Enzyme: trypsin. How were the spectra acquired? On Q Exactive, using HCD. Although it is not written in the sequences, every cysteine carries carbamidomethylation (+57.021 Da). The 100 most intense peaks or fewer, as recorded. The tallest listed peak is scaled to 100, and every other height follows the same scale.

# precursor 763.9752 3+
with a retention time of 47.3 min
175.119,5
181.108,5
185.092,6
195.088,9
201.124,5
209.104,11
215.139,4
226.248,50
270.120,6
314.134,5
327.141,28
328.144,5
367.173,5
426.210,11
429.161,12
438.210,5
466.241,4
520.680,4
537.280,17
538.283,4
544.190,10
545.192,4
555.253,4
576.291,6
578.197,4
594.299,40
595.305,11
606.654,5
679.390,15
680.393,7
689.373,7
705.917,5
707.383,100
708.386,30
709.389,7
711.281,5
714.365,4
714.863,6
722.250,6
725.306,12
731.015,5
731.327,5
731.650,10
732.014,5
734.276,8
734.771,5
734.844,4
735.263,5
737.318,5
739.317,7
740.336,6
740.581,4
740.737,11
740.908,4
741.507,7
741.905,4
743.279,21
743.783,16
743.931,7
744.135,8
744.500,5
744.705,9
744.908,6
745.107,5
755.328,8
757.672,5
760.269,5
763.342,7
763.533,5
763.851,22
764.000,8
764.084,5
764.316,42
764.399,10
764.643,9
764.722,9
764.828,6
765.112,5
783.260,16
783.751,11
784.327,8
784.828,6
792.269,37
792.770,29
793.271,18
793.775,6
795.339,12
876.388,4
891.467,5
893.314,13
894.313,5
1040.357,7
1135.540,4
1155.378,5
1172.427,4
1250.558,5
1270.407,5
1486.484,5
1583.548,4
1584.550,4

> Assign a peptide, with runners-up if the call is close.
AHGTAVGLPSEDDM[Oxidation]GNS[Phospho]EVGHN (99%)

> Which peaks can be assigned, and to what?
270.120 (y2), 327.141 (y3), 426.210 (y4), 555.253 (y5), 722.250 (y6), 893.314 (y8), 1040.357 (y9), 520.680 (y9²⁺), 1155.378 (y10), 578.197 (y10²⁺), 1270.407 (y11), 1486.484 (y13), 792.269 (y14²⁺), 209.104 (b2), 367.173 (b4), 438.210 (b5), 537.280 (b6), 594.299 (b7), 707.383 (b8), 891.467 (b10), 1135.540 (b12), 1250.558 (b13), 795.339 (y8-H3PO4), 1172.427 (y11-H3PO4), 743.279 (y14-H3PO4²⁺), 760.269 (y14-CH4SO²⁺), 783.260 (y14-H2O²⁺), 783.751 (y14-NH3²⁺), 576.291 (b7-H2O), 689.373 (b8-H2O), 181.108 (a2), 679.390 (a8), 185.092 (internal PS), 195.088 (internal HG), 314.134 (internal PSE), 429.161 (internal PSED), 544.190 (internal PSEDD), 328.144 (y3 M+1), 538.283 (b6 M+1), 545.192 (internal PSEDD M+1), 595.305 (b7 M+1), 680.393 (a8 M+1), 708.386 (b8 M+1), 709.389 (b8 M+2), 743.783 (y14-H3PO4²⁺ M+1), 792.770 (y14²⁺ M+1), 793.271 (y14²⁺ M+2), 793.775 (y14²⁺ M+3), 894.313 (y8 M+1)

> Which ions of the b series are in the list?
b2, b4, b5, b6, b7, b8, b10, b12 and b13.

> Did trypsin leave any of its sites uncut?
None.

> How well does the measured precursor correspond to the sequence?
Theoretical m/z = 763.9741, thus error = +1.4 ppm.

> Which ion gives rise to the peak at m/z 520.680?
mz=520.680; ion=y9²⁺; description=the last 9 residues (MGNSEVGHN), charge 2+